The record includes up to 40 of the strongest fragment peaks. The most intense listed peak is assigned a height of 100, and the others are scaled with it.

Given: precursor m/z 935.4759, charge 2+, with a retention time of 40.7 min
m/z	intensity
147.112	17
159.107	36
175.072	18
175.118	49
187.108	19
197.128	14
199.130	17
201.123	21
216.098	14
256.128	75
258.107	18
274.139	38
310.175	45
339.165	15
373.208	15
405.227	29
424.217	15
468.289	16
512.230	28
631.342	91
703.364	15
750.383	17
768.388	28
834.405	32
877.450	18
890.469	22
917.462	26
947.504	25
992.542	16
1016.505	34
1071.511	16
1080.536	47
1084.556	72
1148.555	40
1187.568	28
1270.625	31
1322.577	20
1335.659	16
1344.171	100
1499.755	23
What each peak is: y1 +R (175.118), y6 (703.364), y7 +M (834.405), y8 +L (947.504), y9 +H (1084.556), y13 (1499.755), y13++ (750.383), b2 +QE (258.107), b7-H2O (768.388)
Sequences that fit:
1. QELTSQVHLMTQDLAR	probable, 90%
Modified residues: none
Theoretical neutral mass: 1868.9414 Da
Precursor mass error: -2.2 ppm
Bond coverage: 7 of 15
Measured neutral mass: 1868.937 Da

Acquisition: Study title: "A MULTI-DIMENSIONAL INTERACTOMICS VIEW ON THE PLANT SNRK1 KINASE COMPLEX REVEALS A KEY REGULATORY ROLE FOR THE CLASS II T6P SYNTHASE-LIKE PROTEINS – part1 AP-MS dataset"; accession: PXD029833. In terms of species, the sample is from Arabidopsis thaliana. The protein sample was treated with trypsin for digestion.